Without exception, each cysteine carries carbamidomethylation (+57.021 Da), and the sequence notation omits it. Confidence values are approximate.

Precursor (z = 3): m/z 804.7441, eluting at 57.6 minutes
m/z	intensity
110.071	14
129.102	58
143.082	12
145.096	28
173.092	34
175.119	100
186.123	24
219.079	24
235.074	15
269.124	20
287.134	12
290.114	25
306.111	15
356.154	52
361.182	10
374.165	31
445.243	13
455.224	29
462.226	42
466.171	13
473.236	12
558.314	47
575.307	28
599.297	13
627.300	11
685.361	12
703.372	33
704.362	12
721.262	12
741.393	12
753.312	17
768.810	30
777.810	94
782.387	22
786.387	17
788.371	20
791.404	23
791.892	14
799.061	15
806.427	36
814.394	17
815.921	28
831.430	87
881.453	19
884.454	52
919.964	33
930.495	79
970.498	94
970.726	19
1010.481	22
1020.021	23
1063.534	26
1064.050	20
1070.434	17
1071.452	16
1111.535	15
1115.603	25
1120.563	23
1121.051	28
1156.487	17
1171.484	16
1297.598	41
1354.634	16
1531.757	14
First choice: ATNSVTAHVETADGKVQQITADR
How sure: 99%
Close rivals: none
Molecular formula: C99H166N32O38; Calculated monoisotopic mass: 2411.2041 Da; Share of listed intensity explained: 68%; Observed mass: 2411.210 Da
Explained peaks: y1 (175.119), y3 (361.182), y4 (462.226), y5 (575.307), y6 (703.372), y7 (831.430), y8 (930.495), y10 (1115.603), y10^2 (558.314), y14 (1531.757), y15^2 (815.921), y16^2 (884.454), y17^2 (919.964), y18^2 (970.498), y19^2 (1020.021), y20^2 (1063.534), y21^2 (1120.563), b2 (173.092), b3 (287.134), b4 (374.165), b5 (473.236), b8 (782.387), b9 (881.453), b10 (1010.481), b11 (1111.535), b13 (1297.598), b14 (1354.634), b16^2 (791.404), y6-18 (685.361), y7-17 (814.394), b3-18 (269.124), b4-18 (356.154), b5-18 (455.224), b7-18 (627.300), a2 (145.096), a5 (445.243), precursor-17^3 (799.061), int GK (186.123), imm H (110.071)

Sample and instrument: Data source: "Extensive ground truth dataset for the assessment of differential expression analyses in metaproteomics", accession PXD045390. Digested with trypsin. Acquired on Orbitrap Exploris 480 with HCD.